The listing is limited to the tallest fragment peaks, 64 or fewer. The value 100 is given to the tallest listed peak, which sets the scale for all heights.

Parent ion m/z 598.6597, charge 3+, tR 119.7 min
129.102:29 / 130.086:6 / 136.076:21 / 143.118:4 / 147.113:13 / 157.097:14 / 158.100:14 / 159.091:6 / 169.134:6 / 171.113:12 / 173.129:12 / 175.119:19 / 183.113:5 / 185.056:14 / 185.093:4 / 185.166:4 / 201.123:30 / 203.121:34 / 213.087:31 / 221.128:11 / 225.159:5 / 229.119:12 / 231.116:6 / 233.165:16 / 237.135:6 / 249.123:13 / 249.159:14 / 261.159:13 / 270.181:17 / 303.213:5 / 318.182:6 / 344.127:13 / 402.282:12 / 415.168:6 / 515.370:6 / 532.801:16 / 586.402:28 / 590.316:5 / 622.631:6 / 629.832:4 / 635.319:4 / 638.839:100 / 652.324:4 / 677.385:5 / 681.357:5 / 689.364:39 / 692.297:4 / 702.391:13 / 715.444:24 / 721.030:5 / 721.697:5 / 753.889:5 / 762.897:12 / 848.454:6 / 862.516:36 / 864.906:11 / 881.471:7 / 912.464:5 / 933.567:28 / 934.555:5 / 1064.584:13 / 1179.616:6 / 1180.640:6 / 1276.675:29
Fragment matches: a2 129.10; int GL-CO 143.12; b2 157.10; int GL 171.11; y1 175.12; int PD-CO 185.09; int PD 213.09; int FT-CO 221.13; int LF-CO 233.17; int FT 249.12; int LF 261.16; b3 270.18; y2 303.21; int GLF 318.18; int PDM 344.13; y3 402.28; int PDMA 415.17; y4 515.37; y9++ 532.80; y5 586.40; y10++ 590.32; y11-H2O++ 629.83; y11++ 638.84; y12++ 689.36; y6 715.44; y13-H2O++ 753.89; y13++ 762.90; y7 862.52; y8 933.57; y9 1064.58; y10 1179.62; y11 1276.68
Assignment: VGLFTPDMAFEAIVKR
ID confidence: 0.99
Mods: none; Chemical formula: C83H132N20O22S; Theoretical neutral mass: 1792.9546 Da; Precursor mass error: +1.5 ppm; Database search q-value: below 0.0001; Protein match: dynamin GTPase (NEMVEDRAFT_v1g174867, A7SVT4); Position in protein: 400-415; Measured neutral mass: 1792.957 Da; Order not shown by the fragments: V1-G2

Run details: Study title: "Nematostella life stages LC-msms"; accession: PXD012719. The sample was obtained from Nematostella vectensis. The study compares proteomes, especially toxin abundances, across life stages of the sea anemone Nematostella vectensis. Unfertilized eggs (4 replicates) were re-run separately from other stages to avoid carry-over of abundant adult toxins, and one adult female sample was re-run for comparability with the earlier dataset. Digestion: trypsin. Acquired on Q Exactive with HCD.